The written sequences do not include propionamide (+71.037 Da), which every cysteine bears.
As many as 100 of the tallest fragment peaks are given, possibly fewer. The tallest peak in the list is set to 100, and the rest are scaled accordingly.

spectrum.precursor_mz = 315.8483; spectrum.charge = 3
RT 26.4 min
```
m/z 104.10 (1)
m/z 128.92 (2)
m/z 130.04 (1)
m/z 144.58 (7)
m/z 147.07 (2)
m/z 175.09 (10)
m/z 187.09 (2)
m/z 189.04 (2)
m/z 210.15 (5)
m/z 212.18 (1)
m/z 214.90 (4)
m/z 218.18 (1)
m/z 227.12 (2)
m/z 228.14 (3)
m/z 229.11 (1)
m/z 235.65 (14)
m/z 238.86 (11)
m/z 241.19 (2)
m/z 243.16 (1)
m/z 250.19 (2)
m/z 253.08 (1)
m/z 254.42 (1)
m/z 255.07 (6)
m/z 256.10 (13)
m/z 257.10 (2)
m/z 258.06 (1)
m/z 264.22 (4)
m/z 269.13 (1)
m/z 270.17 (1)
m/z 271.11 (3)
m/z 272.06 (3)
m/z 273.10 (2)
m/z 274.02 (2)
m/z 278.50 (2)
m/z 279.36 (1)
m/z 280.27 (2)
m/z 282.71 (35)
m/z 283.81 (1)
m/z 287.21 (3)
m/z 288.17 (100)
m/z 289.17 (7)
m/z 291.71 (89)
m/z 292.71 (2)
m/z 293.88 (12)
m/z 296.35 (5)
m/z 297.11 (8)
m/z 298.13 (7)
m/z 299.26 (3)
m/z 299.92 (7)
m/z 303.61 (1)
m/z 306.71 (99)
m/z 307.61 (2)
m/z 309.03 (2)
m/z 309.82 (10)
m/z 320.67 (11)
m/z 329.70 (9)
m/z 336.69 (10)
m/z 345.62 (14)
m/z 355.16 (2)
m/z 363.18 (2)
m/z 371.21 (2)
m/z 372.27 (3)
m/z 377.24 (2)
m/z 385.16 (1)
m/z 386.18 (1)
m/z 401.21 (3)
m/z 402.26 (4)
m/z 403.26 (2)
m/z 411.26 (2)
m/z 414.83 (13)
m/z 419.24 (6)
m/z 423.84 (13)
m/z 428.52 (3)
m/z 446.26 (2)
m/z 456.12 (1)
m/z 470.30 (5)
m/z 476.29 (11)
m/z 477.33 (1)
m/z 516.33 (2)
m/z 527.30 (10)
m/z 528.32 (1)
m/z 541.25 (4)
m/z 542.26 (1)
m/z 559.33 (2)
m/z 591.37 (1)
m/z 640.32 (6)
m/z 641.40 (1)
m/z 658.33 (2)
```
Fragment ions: y1 at 175.09, y2 at 288.17, y2^2 at 144.58, y3 at 419.24, y3^2 at 210.15, y4 at 476.29, y4^2 at 238.86, y6^2 at 345.62, y7^2 at 423.84, y7^3 at 282.71, b2 at 256.10, b3 at 355.16, b4 at 470.30, b4^2 at 235.65, b5 at 527.30, b5^2 at 264.22, b6 at 658.33, b6^2 at 329.70, y2-17 at 271.11, y3-18 at 401.21, y6-18^2 at 336.69, y7-18^2 at 414.83, b6-18 at 640.32, b6-18^2 at 320.67, a2 at 228.14, parent-18^3 at 309.82, y4 iso1 at 477.33, b5 iso1 at 528.32, b6-18 iso1 at 641.40
Best hit: VRVDGMLR [confident]
PTMs: none
Elemental formula: C39H72N14O11S
Precursor error: +0.5 ppm
Explained intensity: 50%
Cleavages seen: 7 of 7
Precursor neutral mass: 944.523 Da

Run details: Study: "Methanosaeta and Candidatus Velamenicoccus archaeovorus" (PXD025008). Recorded for this sample: run type: fraction series; organism: Methanosaeta and Candidatus Velamenicoccus archaeovorus (enrichment culture); material: cells; medium: methanogenic medium with limonene as carbon source; extract: 10 000 S pellet (10kS cells); fraction: gel slice 04. Protease: trypsin. The measurements used LTQ Orbitrap Velos as the mass spectrometer and CID for fragmentation. Fragments were measured at unit resolution, so match them within 0.5 m/z.